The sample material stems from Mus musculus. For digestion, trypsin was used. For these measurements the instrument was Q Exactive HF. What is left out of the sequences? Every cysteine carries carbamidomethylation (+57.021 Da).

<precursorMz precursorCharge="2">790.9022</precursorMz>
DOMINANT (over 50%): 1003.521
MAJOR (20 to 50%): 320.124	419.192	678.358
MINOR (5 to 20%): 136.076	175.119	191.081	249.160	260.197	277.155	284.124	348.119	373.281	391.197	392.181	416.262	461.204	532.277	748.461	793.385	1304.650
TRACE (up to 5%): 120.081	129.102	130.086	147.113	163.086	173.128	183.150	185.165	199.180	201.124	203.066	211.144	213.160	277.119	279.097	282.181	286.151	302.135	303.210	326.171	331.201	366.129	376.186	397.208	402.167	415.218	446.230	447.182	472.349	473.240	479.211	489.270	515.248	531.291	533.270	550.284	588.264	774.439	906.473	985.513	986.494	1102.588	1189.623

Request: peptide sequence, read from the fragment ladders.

Precursor at m/z 790.9022 and 2+, hence neutral mass 1579.790 Da.

y fragments, read from the C-terminus, starting with one water and one proton (19.018):
y1 175.119: +156.101 = R
y3 416.262: +241.143 = a gap that may be L/I + Q (this step gives no order)
y4 531.291: +115.029 = D
y5 678.358: +147.067 = F
y6 793.385: +115.027 = D
y7 906.473: +113.088 = L/I
y8 1003.521: +97.048 = P
y9 1102.588: +99.067 = V
y10 1189.623: +87.035 = S
y11 1304.650: +115.027 = D
From: last y ion; to: whole peptide (MH+); difference: 276.15 = a gap that may be L/I + Y (this step gives no order)

b ions in order from the N-terminus, measured from a proton (1.007):
b2 277.155: +276.148 = a gap that may be L/I + Y (this step gives no order)
b3 392.181: +115.026 = D
b4 479.211: +87.030 = S

That gives (276.148 Da)DSVPLDFD(241.143 Da)R; these steps do not settle the rest. Leu and Ile weigh the same, so both are written L.

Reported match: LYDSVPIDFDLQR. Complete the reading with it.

276.148 = LY (calculated 276.147)
241.143 = LQ (calculated 241.143)
The whole peptide comes to 1579.788 Da, against 1579.790 measured.

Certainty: almost certain, 99%
Fragment matches: immonium F at 120.081, immonium Y at 136.076, y1 at 175.119, int. PI-CO at 183.150, int. DS at 203.066, int. PI at 211.144, a2 at 249.160, b2 at 277.155, int. YD at 279.097, int. DSV-H2O at 284.124, y2-NH3 at 286.151, int. DSV at 302.135, int. PID at 326.171, int. YDS-H2O at 348.119, int. YDS at 366.129, int. IDF at 376.186, b3 at 392.181, y3 at 416.262, b4-H2O at 461.204, int. PIDF at 473.240, b4 at 479.211, y4 at 531.291, int. PIDFD at 588.264, y5 at 678.358, y6 at 793.385, y7 at 906.473, y8-H2O at 985.513, y8-NH3 at 986.494, y8 at 1003.521, y9 at 1102.588, y10 at 1189.623, y11 at 1304.650